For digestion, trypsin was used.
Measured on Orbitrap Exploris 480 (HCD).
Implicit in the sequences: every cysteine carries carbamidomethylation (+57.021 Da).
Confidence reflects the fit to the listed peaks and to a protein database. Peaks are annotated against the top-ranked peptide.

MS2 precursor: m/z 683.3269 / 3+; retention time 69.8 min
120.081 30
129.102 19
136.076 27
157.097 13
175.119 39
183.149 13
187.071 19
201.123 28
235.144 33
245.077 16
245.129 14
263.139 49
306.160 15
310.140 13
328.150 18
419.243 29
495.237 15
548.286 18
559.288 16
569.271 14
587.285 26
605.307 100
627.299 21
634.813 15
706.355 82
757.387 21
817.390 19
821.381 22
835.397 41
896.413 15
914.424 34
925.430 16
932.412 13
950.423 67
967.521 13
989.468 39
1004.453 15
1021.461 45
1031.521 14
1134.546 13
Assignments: 175.119 -> y1, 306.160 -> y2, 419.243 -> y3, 548.286 -> y4, 605.307 -> y5, 706.355 -> y6, 835.397 -> y7, 950.423 -> y8, 1021.461 -> y9, 1134.546 -> y10, 157.097 -> b2, 587.285 -> b6, 914.424 -> b9, 817.390 -> y7-H2O, 932.412 -> y8-H2O, 569.271 -> b6-H2O, 896.413 -> b9-H2O, 129.102 -> a2, 559.288 -> a6, 187.071 -> int. GE, 245.077 -> int. DE, 245.129 -> int. PF, 310.140 -> int. PTE-H2O, 328.150 -> int. PTE, 627.299 -> int. PTELAD, 120.081 -> F immonium
ID: VGEGPFPTELADETGELMR, probability 0.99
Modifications: none
Theoretical neutral mass: 2046.9568 Da
Precursor mass error: +1.0 ppm
Intensity explained: 70%
Bond coverage: 12 of 18
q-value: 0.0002
Precursor neutral mass: 2046.959 Da
Residues whose order the peaks leave open: V1-G2, E3-F6, P7-E9